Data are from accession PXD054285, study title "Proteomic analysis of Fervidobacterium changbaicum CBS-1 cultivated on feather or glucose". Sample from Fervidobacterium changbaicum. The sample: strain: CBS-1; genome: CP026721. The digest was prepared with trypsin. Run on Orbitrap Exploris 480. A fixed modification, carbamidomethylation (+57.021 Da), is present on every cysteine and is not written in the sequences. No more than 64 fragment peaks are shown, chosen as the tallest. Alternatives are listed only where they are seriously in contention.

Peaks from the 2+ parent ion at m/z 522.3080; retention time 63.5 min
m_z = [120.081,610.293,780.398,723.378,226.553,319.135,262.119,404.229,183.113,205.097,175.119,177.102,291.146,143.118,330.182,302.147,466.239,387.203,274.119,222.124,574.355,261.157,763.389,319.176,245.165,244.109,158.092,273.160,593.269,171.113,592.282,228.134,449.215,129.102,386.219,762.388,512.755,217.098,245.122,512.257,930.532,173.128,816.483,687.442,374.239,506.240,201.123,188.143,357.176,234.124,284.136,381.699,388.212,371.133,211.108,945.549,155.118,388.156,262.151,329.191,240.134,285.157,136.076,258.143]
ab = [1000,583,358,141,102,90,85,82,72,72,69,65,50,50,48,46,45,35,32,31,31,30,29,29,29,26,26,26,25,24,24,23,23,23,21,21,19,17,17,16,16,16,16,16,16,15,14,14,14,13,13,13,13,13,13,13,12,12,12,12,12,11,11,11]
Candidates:
  LNELSLIGGK (prob. 0.90)
Chemical formula: C46H82N12O15
Monoisotopic mass: 1042.6023 Da
Mass error: -0.8 ppm
Bond coverage: 6 of 9
Identified fragments: 129.102 y(1)-H2O; 211.108 b(2)-NH3; 228.134 b(2); 261.157 y(3); 357.176 b(3); 374.239 y(4); 574.355 y(6); 687.442 y(7); 816.483 y(8); 930.532 y(9)